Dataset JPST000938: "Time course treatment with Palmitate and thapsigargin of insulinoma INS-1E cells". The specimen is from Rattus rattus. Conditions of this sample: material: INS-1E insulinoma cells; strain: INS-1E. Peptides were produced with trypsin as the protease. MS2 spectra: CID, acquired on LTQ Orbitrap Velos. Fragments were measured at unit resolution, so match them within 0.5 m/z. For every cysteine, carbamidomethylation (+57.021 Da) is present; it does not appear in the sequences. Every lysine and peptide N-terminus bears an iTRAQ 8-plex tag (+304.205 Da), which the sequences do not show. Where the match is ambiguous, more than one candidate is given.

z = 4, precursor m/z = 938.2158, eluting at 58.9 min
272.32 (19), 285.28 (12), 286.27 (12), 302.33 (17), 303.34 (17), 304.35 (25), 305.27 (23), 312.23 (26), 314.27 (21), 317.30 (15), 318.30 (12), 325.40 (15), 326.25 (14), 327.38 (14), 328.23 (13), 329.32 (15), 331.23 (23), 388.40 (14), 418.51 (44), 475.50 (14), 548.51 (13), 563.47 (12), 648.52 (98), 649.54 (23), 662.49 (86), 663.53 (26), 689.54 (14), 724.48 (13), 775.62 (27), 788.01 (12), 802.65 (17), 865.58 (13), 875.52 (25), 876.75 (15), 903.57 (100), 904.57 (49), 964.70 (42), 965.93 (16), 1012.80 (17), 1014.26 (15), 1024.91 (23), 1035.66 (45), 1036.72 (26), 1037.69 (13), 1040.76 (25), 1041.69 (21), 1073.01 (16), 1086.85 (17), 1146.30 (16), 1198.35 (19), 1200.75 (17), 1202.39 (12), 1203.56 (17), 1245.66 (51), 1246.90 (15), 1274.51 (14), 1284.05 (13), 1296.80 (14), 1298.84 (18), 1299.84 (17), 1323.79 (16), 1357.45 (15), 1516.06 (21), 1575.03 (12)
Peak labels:
b5: 903.57
y6: 648.52
b3: 662.49
y12: 1245.66
b5 isotope: 904.57
y10: 1035.66
b1: 418.51
y9: 964.70
b4: 775.62
y10 isotope: 1036.72
b3 isotope: 663.53
b6: 1040.76
y6 isotope: 649.54
y3: 331.23
y3-NH3: 314.27
b7: 1203.56
y22++: 1274.51
y4: 388.40
Likeliest peptide: LEDLQHM(+31.99)CLELTVWDREPLASNDFLGGVR (85%)
Modifications: dioxidation on M7; Molecular formula: C156[13C]7H257N44[15N]O52S2; Calculated monoisotopic mass: 3748.8496 Da; Precursor error: -4.1 ppm; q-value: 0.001; Order taken from the database: E2-D3, C8-E17, P18-L19, S21-D23, F24-L25, G27-R29